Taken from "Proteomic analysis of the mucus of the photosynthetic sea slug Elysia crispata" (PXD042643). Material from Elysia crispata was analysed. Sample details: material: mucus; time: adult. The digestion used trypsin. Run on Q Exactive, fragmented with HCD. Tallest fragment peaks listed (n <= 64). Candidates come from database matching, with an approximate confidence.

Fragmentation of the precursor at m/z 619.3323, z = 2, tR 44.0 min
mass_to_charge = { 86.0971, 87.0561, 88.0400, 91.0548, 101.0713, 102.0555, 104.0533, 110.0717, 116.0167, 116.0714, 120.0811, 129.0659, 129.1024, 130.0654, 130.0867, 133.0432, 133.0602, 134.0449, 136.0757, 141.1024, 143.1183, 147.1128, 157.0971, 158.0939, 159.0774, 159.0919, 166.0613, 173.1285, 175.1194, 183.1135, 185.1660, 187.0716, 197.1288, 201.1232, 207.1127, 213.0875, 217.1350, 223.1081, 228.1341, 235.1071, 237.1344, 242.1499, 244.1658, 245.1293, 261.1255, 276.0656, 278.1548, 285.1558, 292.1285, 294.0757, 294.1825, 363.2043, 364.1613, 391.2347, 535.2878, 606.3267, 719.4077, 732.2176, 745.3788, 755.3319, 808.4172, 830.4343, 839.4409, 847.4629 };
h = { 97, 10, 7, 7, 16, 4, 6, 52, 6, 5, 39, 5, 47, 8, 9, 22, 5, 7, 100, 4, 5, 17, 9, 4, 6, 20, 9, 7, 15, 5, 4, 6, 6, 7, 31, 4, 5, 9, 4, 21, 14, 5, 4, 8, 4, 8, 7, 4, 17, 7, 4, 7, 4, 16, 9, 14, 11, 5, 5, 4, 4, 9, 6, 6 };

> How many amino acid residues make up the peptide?
Residues: 12.

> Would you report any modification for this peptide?
No, there is none to report.

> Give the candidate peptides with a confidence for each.
1. YAGVQIAGSPFK | 99%

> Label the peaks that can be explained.
136.0757: Imm-Y
86.0971: Imm-L/I
129.1024: y1-H2O
120.0811: Imm-F
207.1127: a2
235.1071: b2
147.1128: y1
292.1285: b3
101.0713: Imm-Q
391.2347: y3
606.3267: y6
719.4077: y7
157.0971: int(GV)
830.4343: y8-NH3
130.0867: y1-NH3
535.2878: y5
245.1293: int(PF)
847.4629: y8
242.1499: int(QI)
217.1350: int(PF-CO)
129.0659: int(AG)
294.1825: y2
228.1341: int(VQ)
285.1558: int(GVQ)

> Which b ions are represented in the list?
b2 and b3.

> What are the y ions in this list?
y1, y2, y3, y5, y6, y7 and y8.

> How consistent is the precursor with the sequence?
Error -0.2 ppm vs. calculated m/z 619.3324.

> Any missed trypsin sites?
Missed sites: 0.